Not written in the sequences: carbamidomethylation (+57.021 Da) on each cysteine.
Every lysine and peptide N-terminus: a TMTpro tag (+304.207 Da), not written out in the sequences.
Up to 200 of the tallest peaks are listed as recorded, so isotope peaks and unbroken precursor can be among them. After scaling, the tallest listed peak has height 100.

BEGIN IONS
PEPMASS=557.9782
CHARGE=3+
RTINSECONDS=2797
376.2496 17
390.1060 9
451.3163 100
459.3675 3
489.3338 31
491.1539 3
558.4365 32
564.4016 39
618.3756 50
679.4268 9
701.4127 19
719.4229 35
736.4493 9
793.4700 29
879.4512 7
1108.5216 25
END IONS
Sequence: ALETCGGDLK
How sure: 0.99
Alternatives: n/a
Formula: C59[13C]14H124N14[15N]4O23S | Error: -1.8 ppm | Explained intensity: 91% | Bonds covered: 9 of 9 | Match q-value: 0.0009 | Protein match: Elongation factor Ts, mitochondrial (TSFM, P43897) | Observed mass: 1670.913 Da
What each peak is:
376.2496	b1
390.1060	internal CGGD
451.3163	y1
489.3338	b2
564.4016	y2
618.3756	b3
679.4268	y3
701.4127	b4-H2O
719.4229	b4
736.4493	y4
793.4700	y5
879.4512	b5
1108.5216	b8

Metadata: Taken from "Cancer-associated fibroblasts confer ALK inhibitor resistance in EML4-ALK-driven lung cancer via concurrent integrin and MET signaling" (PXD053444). The sample derives from Homo sapiens. Experimental condition: run type: fraction series; extract: whole proteome (no phospho-enrichment); tmt channels: vehicle (DMSO) or ALK inhibitor (AL1), monoculture or coculture with fibroblasts, 4 replicates each; fraction: 12. Proteolytic enzyme: trypsin. Run on Q Exactive.